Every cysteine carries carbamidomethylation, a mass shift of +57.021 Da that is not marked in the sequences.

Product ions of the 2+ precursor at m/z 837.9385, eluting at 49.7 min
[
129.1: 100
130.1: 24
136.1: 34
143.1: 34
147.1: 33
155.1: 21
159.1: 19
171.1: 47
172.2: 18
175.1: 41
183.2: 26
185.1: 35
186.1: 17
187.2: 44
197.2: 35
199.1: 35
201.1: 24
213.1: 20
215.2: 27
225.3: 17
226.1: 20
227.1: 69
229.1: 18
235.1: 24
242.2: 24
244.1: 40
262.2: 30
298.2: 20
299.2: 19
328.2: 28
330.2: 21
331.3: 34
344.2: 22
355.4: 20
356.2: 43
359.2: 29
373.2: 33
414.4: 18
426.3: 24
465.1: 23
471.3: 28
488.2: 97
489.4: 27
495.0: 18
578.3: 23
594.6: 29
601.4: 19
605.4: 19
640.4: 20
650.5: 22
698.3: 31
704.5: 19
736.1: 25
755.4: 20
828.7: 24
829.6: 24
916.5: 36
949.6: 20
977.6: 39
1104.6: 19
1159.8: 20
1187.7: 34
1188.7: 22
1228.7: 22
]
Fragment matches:
- b2-17, 225.3
- b2, 242.2
- y2-18, 244.1
- y2, 262.2
- b3, 355.4
- b7^2, 356.2
- b4, 426.3
- y4, 488.2
- y4 isotope, 489.4
- b11^2, 594.6
- y5, 601.4
- b6, 640.4
- y6, 698.3
- a9, 949.6
- b9, 977.6
- b11, 1187.7
- b11 isotope, 1188.7
Ranked matches:
- KLLADVAEHPLPEEN (99%)
Modifications: none
Formula: C74H119N19O25
Theoretical neutral mass: 1673.8625 Da
Order not fixed by the main ion series: K1-L2, D5-V6, E8-H9, P12-E13, E14-N15

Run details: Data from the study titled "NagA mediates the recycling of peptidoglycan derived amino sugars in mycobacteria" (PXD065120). The origin of the sample is Mycolicibacterium smegmatis. The sample: material: whole cells; medium: Middlebrook 7H9; time: mid-exponential phase (OD600 0.8); genotype: wild type. The enzyme used for digestion was trypsin. The measurements were made on Orbitrap Fusion. The fragment scans are low resolution (about ±0.5 m/z).